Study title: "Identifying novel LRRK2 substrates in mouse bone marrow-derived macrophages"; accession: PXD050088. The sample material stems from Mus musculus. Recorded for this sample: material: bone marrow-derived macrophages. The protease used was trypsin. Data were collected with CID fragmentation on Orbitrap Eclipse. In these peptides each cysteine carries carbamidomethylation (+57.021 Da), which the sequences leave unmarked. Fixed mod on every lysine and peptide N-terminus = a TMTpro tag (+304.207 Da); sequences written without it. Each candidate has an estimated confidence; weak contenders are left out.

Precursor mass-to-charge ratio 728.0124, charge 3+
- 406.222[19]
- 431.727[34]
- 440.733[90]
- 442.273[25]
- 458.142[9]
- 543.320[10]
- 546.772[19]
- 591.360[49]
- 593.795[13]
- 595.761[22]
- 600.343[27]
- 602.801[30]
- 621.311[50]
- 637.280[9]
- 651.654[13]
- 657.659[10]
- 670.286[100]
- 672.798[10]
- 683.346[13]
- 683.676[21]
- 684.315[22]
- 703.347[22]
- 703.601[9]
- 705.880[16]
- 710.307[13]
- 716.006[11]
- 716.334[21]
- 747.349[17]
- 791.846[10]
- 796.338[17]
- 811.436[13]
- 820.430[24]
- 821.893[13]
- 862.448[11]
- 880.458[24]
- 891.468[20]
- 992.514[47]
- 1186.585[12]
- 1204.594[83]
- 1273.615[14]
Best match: HTGPNS[Phospho]PDTANDGFVRL
How sure: very high, 99%
Mass error: -1.0 ppm
Matched intensity: 62%
Backbone bonds with an ion: 9 of 16
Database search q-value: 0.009
Annotated peaks: b5^2+ = 406.222, b6-H3PO4^2+ = 440.733, b1 = 442.273, b2 = 543.320, b8-H3PO4^2+ = 546.772, y5 = 591.360, y11-H2O^2+ = 593.795, b8^2+ = 595.761, b3 = 600.343, y11^2+ = 602.801, b9-H2O^2+ = 637.280, b10-H2O^2+ = 672.798, b12-H3PO4^2+ = 747.349, y14^2+ = 791.846, b12^2+ = 796.338, b5 = 811.436, y7 = 820.430, y16-H3PO4^2+ = 821.893, b6-H3PO4 = 880.458, y8 = 891.468, y9 = 992.514, y11-H2O = 1186.585, y11 = 1204.594, y12-H3PO4 = 1273.615